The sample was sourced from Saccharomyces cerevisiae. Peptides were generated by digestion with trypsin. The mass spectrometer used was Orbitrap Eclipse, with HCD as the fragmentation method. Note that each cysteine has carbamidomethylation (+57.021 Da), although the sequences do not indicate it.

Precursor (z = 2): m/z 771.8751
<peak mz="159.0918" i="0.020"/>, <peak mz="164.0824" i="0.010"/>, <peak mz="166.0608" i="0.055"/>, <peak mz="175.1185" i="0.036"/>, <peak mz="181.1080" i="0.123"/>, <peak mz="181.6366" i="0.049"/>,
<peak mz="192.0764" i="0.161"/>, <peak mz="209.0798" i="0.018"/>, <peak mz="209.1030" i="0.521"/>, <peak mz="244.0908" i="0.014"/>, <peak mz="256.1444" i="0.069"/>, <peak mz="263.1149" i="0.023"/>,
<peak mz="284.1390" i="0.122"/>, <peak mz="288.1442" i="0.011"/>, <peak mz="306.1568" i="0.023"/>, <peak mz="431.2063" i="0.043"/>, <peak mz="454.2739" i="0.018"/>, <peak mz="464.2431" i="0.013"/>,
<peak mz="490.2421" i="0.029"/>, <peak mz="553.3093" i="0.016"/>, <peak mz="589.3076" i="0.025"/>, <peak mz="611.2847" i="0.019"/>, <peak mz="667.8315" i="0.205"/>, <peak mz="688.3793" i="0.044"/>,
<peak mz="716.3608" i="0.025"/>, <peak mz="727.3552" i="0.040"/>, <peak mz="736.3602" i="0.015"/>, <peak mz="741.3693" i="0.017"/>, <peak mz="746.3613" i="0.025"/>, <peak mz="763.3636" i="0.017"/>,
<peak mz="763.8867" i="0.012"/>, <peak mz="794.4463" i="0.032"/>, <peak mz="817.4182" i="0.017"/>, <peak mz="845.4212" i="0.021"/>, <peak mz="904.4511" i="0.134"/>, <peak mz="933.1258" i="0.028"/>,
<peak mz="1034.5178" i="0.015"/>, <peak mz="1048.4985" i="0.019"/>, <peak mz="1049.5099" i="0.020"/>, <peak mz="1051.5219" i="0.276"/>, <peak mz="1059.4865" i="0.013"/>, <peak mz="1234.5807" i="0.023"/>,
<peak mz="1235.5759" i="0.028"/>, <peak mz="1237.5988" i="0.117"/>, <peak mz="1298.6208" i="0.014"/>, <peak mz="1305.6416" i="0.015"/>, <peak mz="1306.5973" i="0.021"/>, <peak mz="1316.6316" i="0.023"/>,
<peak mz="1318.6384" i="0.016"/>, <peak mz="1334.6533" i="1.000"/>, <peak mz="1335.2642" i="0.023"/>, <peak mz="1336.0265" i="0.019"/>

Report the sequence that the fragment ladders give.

Since the precursor at m/z 771.8751 has charge 2+, its neutral mass is 1541.736 Da.

y series | from C-terminus | start H2O + H+ (19.018):
y1 175.1185: +156.1007 = R
y3 490.2421: +315.1236 = a mass that would fit E + W
y4 589.3076: +99.0655 = V
y5 688.3793: +99.0717 = V
y6 817.4182: +129.0389 = E
y7 904.4511: +87.0329 = S
y8 1051.5219: +147.0708 = F
y9 1237.5988: +186.0769 = W
y10 1334.6533: +97.0545 = P
From the last y ion to the intact peptide (MH+): 208.09 = a mass that would fit A + H

b series, reading in from the N-terminus, initial value a proton (1.007):
b2 209.1030: +208.0957 = a mass that would fit A + H
b3 306.1568: +97.0538 = P

So far the sequence reads (208.0957 Da)PWFSEVV(315.1236 Da)R, with masses in place of the unread parts.

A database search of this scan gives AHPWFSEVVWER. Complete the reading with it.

Gap 208.0957 -> AH (208.096)
Gap 315.1236 -> WE (315.122)
Peptide mass: 1541.742 Da (calculated).

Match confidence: 99%
Identified fragments: y(1)+ 175.12, y(3)+ 490.24, y(4)+ 589.31, y(5)+ 688.38, y(6)+ 817.42, y(7)+ 904.45, y(8)+ 1051.52, y(9)+ 1237.60, y(10)+ 1334.65, y(10)++ 667.83, y(11)++ 736.36, b(2)+ 209.10, b(3)+ 306.16, y(10)-H2O+ 1316.63, y(11)-H2O++ 727.36, b(3)-H2O+ 288.14, a(2)+ 181.11, precursor-NH3++ 763.36, int. PW-CO 256.14, int. PW 284.14, int. PWF 431.21, imm(W) 159.09